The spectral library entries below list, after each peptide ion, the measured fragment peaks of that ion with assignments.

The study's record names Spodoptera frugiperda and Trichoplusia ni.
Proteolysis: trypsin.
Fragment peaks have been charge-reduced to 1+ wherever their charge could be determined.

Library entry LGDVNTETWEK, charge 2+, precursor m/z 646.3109
120.081	117	?
147.390	216	?
147.397	472	?
171.113	143	b2
173.611	134	?
175.119	166	?
178.213	467	?
200.138	258	?
274.188	553	?
286.139	999	b3
299.027	167	?
332.149	190	?
563.286	328	y4
594.281	247	?
609.282	187	?
793.383	264	y6
844.724	165	?
907.414	759	y7
965.402	175	?
1064.463	210	?
1121.497	274	y9
1178.533	843	y10
Confidence: 99%